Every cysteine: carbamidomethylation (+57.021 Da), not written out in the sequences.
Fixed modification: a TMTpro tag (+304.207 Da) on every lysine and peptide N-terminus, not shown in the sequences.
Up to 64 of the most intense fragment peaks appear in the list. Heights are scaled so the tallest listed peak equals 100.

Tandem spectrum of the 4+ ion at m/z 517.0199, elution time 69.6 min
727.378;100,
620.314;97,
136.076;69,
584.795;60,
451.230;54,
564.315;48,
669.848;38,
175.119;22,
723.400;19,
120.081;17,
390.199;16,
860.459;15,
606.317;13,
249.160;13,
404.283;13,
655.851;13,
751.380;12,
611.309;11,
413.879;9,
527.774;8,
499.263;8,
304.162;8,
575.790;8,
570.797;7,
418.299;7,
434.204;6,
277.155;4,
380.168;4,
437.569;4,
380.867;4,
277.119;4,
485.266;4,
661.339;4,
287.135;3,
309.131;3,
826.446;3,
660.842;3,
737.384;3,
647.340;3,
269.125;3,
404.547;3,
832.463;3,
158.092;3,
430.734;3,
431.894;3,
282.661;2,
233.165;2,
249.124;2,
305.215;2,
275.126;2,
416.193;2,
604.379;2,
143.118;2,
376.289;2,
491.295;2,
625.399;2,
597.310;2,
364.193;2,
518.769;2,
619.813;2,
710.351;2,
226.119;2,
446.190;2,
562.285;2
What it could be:
* VFGDHHGNAVYLFER: high
Modifications: only the fixed ones
Elemental formula: C89[13C]7H138N24[15N]2O25
Calculated monoisotopic mass: 2064.0502 Da
Error: +0.1 ppm
Bond coverage: 12 of 14
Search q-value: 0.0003
Source protein: Methylcrotonoyl-CoA carboxylase subunit alpha, mitochondrial (Mccc1, Q99MR8)
Protein's organism: Mus musculus
Neutral mass: 2064.050 Da
Termini: one end was not made by the enzyme
Residues whose order the peaks leave open: F2-D4
Fragment matches:
120.08  imm(F)
136.08  imm(Y)
158.09  y(1)-NH3
175.12  y(1)
226.12  y(3) 2+
249.12  int. FE-CO
249.16  int. YL-CO
275.13  int. HH
277.12  int. FE
277.16  int. YL
282.66  y(4) 2+
287.14  y(2)-NH3
304.16  y(2)
305.22  tag ion
309.13  int. HGN
364.19  y(5) 2+
376.29  a(1)
380.17  int. HGNA
390.20  b(8) 3+
404.28  b(1)
413.88  b(9) 3+
430.73  b(5) 2+
434.20  y(3)-NH3
446.19  int. HHGN
451.23  y(3)
499.26  b(6) 2+
518.77  b(7)-H2O 2+
527.77  b(7) 2+
564.32  y(4)
575.79  b(8)-H2O 2+
584.80  b(8) 2+
611.31  b(9)-H2O 2+
620.31  b(9) 2+
660.84  b(10)-H2O 2+
661.34  b(10)-NH3 2+
669.85  b(10) 2+
710.35  y(5)-NH3
723.40  b(4)
727.38  y(5)
751.38  b(11) 2+
826.45  y(6)
832.46  a(5)
860.46  b(5)

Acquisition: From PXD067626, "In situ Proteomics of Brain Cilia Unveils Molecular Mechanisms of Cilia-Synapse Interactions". The analysed material came from Mus musculus. Experimental condition: extract: streptavidin-enriched biotinylated proteins; fraction: fraction 7. For digestion, trypsin was used. Acquired with HCD fragmentation.